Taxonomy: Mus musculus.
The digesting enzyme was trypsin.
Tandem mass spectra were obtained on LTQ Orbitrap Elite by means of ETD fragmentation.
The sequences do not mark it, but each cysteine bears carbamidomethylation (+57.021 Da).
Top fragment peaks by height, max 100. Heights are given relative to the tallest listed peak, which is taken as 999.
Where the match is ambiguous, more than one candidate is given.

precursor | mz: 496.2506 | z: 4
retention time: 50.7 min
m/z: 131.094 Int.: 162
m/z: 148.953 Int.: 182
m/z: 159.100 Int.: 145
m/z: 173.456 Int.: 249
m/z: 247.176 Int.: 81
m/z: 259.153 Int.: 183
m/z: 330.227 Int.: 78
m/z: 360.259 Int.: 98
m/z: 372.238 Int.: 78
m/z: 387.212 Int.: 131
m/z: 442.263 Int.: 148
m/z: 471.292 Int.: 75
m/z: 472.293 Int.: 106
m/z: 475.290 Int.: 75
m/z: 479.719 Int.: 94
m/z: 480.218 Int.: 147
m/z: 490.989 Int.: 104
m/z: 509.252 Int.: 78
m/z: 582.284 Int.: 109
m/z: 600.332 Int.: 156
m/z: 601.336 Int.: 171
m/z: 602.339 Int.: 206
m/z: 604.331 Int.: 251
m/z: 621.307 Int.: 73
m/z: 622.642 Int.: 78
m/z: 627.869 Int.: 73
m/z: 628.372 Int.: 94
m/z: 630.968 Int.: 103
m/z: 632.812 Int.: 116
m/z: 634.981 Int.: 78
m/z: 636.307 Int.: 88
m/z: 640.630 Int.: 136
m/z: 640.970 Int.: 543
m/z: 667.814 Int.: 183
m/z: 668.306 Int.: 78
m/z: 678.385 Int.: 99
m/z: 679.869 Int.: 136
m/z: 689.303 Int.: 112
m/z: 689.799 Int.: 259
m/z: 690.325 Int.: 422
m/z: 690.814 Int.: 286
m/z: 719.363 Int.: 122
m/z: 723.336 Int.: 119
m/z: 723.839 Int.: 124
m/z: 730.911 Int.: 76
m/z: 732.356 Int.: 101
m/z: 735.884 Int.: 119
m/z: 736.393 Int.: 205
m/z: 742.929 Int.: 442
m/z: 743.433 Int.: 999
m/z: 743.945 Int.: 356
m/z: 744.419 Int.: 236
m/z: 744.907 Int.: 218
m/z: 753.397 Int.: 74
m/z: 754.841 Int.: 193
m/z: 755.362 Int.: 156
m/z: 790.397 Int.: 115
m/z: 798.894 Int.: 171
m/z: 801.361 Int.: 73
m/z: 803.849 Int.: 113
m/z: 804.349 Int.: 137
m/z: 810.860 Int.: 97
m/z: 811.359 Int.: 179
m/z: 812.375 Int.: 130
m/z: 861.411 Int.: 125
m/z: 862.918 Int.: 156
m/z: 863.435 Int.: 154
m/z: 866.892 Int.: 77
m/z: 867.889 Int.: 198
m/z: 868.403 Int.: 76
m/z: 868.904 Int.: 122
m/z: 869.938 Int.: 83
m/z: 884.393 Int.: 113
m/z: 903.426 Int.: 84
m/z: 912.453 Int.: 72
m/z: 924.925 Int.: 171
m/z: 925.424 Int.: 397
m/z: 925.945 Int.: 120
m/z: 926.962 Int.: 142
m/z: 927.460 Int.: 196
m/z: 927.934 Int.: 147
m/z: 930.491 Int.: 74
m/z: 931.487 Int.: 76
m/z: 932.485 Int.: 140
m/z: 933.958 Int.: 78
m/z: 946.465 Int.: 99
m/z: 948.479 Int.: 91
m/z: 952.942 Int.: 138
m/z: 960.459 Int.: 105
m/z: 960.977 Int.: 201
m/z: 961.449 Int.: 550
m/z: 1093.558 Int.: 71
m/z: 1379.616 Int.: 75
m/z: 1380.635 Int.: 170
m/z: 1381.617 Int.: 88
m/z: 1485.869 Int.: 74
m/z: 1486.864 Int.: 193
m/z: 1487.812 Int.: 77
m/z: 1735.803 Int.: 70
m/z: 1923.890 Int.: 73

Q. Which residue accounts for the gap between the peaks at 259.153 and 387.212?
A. It works out to 128.059, which fits glutamine (Q) (residue mass 128.059).

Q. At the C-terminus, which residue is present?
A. Lysine [K].

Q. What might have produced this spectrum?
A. TKLDEDASPLHPTSSQQK
Est. probability: 0.99

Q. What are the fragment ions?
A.
z(13)++: 690.325
c(5): 604.331
c(17)++ iso1: 927.460
z(2): 259.153
c(15)++: 798.894
z(1): 131.094
c(16)++: 862.918
c(17)++: 926.962
z(3): 387.212
z(15)++: 812.375
z(16)++: 868.904
c(6): 719.363
z(12)++: 632.812
c(7): 790.397
c(3): 360.259
c(2): 247.176
c(4): 475.290
y(8): 912.453